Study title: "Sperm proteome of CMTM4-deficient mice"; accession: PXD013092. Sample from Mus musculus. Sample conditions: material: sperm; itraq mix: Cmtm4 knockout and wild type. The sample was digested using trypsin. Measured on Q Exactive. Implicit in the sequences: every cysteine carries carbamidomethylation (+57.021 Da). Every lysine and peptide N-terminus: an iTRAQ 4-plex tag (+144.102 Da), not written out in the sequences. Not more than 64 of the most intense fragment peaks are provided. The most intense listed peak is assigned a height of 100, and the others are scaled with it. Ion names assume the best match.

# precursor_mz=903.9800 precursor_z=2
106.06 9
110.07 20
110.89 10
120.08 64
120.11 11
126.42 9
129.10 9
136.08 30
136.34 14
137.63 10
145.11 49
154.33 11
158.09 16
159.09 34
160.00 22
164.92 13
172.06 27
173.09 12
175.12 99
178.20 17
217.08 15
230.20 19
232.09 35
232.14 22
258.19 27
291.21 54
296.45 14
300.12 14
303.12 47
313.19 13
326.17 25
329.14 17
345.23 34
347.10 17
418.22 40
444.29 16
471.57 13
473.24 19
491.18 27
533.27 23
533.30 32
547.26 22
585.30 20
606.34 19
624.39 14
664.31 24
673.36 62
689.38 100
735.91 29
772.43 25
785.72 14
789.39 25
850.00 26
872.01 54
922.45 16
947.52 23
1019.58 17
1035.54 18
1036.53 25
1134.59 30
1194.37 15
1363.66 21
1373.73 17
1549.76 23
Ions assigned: 120.08: immonium F; 145.11: tag ion; 158.09: y1-NH3; 159.09: immonium W; 175.12: y1; 230.20: a1; 232.14: y2; 258.19: b1; 329.14: VND internal; 345.23: b2; 418.22: y3; 444.29: b3; 547.26: y4; 673.36: b5; 772.43: b6; 789.39: y6; 1134.59: y9; 1363.66: y11; 1549.76: y13
Interpretation: LSVNDVFVIEEWGR (confidence 99%)
Mods: only the fixed ones
Calculated monoisotopic mass: 1805.9434 Da
Mass error: +1.1 ppm
Matched intensity: 39%
Backbone bonds with an ion: 10 of 13
From protein: Peroxiredoxin-5, mitochondrial (Prdx5, P99029)
Protein's organism: Mus musculus
Peptide ends: one end was not made by the enzyme
Residues whose order the peaks leave open: N4-D5, F7-V8, I9-E10